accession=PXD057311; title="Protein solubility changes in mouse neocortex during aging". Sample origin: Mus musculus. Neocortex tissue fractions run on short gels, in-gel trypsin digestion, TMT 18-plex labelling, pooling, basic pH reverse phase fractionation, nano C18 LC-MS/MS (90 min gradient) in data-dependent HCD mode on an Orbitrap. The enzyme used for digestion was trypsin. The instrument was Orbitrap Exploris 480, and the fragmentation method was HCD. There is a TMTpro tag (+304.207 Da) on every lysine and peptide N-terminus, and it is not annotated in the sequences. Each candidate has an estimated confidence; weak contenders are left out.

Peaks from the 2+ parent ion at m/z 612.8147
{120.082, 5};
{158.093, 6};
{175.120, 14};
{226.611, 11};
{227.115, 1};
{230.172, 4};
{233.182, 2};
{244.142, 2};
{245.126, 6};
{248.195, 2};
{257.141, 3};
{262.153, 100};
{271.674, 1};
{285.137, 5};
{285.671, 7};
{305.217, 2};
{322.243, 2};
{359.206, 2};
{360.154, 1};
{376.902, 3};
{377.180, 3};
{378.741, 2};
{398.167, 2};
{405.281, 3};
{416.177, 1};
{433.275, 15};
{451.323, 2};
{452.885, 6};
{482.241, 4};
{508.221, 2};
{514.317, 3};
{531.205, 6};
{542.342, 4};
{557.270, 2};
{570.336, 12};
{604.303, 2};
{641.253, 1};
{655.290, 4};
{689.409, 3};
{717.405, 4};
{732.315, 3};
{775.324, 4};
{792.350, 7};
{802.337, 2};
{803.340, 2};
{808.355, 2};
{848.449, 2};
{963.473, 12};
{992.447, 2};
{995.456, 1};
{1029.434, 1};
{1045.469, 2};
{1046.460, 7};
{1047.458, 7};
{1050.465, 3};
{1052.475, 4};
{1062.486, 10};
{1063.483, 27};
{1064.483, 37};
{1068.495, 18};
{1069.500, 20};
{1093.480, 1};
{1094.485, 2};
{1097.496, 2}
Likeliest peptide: QHFMDSR
Posterior probability: 0.99
Modifications: only the fixed ones
Precursor error: +8.7 ppm
Intensity explained: 53%
Bonds covered: 6 of 6
Source protein: Mitochondrial Rho GTPase 1 (Rhot1, Q8BG51)
Precursor neutral mass: 1223.615 Da
Order not fixed by the main ion series: none
Assigned peaks: 120.082: immonium F | 158.093: y1-NH3 | 175.120: y1 | 244.142: y2-H2O | 245.126: y2-NH3 | 257.141: internal HF-CO | 262.153: y2 | 285.137: internal HF | 305.217: cleaved tag | 360.154: y3-NH3 | 377.180: y3 | 405.281: a1 | 416.177: internal HFM | 433.275: b1 | 482.241: b5++ | 508.221: y4 | 531.205: internal HFMD | 542.342: a2 | 570.336: b2 | 604.303: precursor-NH3++ | 655.290: y5 | 689.409: a3 | 717.405: b3 | 775.324: y6-NH3 | 792.350: y6 | 848.449: b4 | 963.473: b5